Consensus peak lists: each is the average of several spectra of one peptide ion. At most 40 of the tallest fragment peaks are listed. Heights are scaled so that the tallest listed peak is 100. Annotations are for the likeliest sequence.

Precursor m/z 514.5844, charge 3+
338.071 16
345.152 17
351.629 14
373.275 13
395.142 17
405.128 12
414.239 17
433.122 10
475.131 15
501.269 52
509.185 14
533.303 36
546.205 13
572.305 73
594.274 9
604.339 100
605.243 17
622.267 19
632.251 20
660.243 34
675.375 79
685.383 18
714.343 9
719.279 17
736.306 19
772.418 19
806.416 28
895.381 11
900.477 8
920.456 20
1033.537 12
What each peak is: [(373.28, "y3"), (533.30, "y4"), (604.34, "y5"), (675.38, "y6"), (806.42, "y7"), (920.46, "y8"), (1033.54, "y9"), (714.34, "y12++"), (509.19, "b4"), (622.27, "b5"), (736.31, "b6"), (605.24, "b5-NH3"), (719.28, "b6-NH3"), (594.27, "a5"), (345.15, "int AC(+57.02)L"), (395.14, "int PC(+57.02)H")]
Peptide: NPC(+57.02)HLNMAAC(+57.02)LIK
Confidence: almost certain
Cleavages seen: 8 of 12 | Order not shown by the fragments: P2-H4, L11-K13

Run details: Sample: Zea mays. Ion dissociation was performed by CID.